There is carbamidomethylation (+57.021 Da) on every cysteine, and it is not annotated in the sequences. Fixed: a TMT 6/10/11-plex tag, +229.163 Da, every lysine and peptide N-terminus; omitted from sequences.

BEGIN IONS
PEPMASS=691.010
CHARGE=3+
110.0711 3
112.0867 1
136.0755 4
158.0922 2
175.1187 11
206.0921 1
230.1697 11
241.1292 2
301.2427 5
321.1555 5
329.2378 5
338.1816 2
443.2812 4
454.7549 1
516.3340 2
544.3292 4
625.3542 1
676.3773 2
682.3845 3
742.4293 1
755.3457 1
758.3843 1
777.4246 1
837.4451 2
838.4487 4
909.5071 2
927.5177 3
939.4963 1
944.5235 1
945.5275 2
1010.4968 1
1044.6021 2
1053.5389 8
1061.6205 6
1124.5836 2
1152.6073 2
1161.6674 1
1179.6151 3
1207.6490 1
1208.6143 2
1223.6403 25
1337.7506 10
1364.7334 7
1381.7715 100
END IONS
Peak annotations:
- 175.1187: y1 +R
- 676.3773: y6
- 777.4246: y7 +T
- 755.3457: b4
- 158.0922: y1-17
- 110.0711: imm(H)
- 112.0867: imm(R-17)
- 136.0755: imm(Y)
- 230.1697: cleaved tag
Possible identities:
  HNNCMASHLTPAVYAR - 0.85
Molecular formula: C85[13C]4H140N27[15N]O25S2; Intensity explained: 14%; Bonds covered: 4 of 15; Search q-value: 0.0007; Protein: Creatine kinase U-type, mitochondrial (CKMT1A, P12532); Position in protein: 59-74; Organism: Homo sapiens; Measured neutral mass: 2070.008 Da; Residues the ladder does not order: H1-C4, M5-L9, P11-A15

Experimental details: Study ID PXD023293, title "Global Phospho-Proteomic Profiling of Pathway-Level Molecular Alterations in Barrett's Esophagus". Sample from Homo sapiens. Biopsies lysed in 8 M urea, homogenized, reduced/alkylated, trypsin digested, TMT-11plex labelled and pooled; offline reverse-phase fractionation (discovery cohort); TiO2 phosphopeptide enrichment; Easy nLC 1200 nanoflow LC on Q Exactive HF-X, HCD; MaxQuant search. Experimental condition: material: esophageal biopsy; multiplexed: Barrett's esophagus, paired adjacent normal and non-Barrett's control biopsies. Proteins were proteolysed with trypsin. Acquired on Q Exactive HF-X. Processing: isotope clusters collapsed and converted to charge 1; other peaks left as measured.